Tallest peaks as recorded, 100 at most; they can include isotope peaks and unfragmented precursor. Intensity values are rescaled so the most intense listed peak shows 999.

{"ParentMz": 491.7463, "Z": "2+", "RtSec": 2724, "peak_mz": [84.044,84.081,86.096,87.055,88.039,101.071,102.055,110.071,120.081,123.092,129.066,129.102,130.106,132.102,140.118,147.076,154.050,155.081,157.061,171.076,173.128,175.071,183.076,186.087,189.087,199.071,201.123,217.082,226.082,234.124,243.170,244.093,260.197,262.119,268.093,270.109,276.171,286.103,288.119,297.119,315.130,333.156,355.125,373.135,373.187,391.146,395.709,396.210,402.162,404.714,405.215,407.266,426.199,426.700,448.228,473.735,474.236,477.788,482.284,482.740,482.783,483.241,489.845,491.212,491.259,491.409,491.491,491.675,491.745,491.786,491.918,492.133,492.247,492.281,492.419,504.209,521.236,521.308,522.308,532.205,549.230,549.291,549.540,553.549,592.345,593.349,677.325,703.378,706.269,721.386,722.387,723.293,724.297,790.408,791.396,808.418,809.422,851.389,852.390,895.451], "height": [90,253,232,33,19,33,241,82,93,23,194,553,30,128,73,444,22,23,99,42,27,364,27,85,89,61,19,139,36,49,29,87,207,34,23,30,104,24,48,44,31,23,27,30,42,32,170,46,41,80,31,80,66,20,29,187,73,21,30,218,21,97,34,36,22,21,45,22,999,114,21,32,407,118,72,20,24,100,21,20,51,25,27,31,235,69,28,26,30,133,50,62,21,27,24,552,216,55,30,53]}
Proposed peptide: SSSEANFKL - high, 99%
Modified residues: none
Elemental formula: C42H67N11O16
Calculated monoisotopic mass: 981.4767 Da
Error: +1.3 ppm
Matched intensity: 70%
Bond coverage: 8 of 8
Protein: HAUS augmin-like complex subunit 6 (HAUS6, Q7Z4H7)
Position in protein: 793-801
Species: Homo sapiens
Observed mass: 981.478 Da
Order not fixed by the main ion series: none
Assignments: 84.044 (immonium E-H2O), 84.081 (immonium K-NH3), 86.096 (immonium L/I), 87.055 (immonium N), 102.055 (immonium E), 120.081 (immonium F), 132.102 (y1), 147.076 (a2), 157.061 (b2-H2O), 175.071 (b2), 186.087 (int AN), 189.087 (int SE-CO), 199.071 (int SE-H2O), 217.082 (int SE), 234.124 (int NF-CO), 243.170 (y2-NH3), 244.093 (b3-H2O), 260.197 (y2), 262.119 (int NF), 270.109 (int SEA-H2O), 276.171 (int FK), 288.119 (int SEA), 297.119 (int EAN-H2O), 315.130 (int EAN), 333.156 (int ANF), 373.135 (b4-H2O), 391.146 (b4), 395.709 (y7-H2O²⁺), 396.210 (y7-H2O²⁺ 13C), 402.162 (int SEAN), 404.714 (y7²⁺), 405.215 (y7²⁺ 13C), 407.266 (y3), 426.199 (b8²⁺), 426.700 (b8²⁺ 13C), 448.228 (y8²⁺), 482.740 (parent-H2O²⁺), 483.241 (parent-H2O²⁺ 13C), 491.745 (parent²⁺), 521.308 (y4), 522.308 (y4 13C), 592.345 (y5), 593.349 (y5 13C), 703.378 (y6-H2O), 706.269 (b7-NH3), 721.386 (y6), 722.387 (y6 13C), 723.293 (b7), 724.297 (b7 13C), 790.408 (y7-H2O), 791.396 (y7-NH3), 808.418 (y7), 809.422 (y7 13C), 851.389 (b8), 852.390 (b8 13C), 895.451 (y8)

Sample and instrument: The biological material was derived from Homo sapiens. Recorded for this sample: run type: fraction series; strain: SK-N-MC expressing HLA-A*02:01; material: cells; health: Ewing sarcoma; treatment: interferon gamma; dose: 100 IU/mL; time: 24 h; extract: HLA class I peptides (bb7.2 immunoprecipitation); fraction: 7. A protease was not used on the sample before the peptides were measured. The instrument was Orbitrap Fusion, and the fragmentation method was HCD.